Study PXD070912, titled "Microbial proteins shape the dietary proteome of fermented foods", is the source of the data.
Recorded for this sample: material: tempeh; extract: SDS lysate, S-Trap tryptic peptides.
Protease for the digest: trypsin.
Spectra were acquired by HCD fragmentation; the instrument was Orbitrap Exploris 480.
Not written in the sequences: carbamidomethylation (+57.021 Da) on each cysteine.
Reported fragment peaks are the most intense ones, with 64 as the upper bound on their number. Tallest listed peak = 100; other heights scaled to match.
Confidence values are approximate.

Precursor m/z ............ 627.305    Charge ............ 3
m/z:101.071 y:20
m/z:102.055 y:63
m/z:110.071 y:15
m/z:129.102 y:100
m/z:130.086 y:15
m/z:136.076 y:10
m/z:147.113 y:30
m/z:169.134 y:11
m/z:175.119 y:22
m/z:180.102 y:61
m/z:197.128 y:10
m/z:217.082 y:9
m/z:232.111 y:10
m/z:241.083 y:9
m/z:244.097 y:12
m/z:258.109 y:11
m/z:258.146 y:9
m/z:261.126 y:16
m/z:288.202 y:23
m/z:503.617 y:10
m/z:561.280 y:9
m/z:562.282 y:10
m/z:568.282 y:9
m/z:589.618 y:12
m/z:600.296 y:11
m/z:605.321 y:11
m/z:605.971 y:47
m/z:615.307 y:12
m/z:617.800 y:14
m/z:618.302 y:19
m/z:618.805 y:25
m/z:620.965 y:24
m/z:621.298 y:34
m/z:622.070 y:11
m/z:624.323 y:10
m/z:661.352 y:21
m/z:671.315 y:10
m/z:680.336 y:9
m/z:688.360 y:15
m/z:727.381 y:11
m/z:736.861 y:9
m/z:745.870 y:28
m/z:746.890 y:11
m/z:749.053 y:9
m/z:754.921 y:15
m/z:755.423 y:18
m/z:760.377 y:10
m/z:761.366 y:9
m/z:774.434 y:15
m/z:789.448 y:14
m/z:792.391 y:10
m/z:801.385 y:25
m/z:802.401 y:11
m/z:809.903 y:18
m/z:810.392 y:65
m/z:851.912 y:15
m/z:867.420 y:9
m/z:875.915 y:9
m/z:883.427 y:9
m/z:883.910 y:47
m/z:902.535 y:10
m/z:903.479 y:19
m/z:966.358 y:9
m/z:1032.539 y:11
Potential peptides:
1. IM(+15.99)EN(+0.98)QSEELEEKQKK | 0.95
Calculated monoisotopic mass: 1878.8881 Da; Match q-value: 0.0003; Order not fixed by the main ion series: S6-E8, E10-K14
Annotation: 101.071 Imm-Q, 102.055 Imm-E, 129.102 y1-H2O, 130.086 y1-NH3, 147.113 y1, 197.128 b2-CH4SO, 261.126 b2, 605.971 parent-CH4SO^3, 621.298 parent-H2O^3, 624.323 y10^2, 688.360 y11^2, 736.861 y12-H2O^2, 745.870 y12^2, 789.448 y6, 801.385 y13-H2O^2, 810.392 y13^2, 851.912 y14-CH4SO^2, 883.910 y14^2, 902.535 y7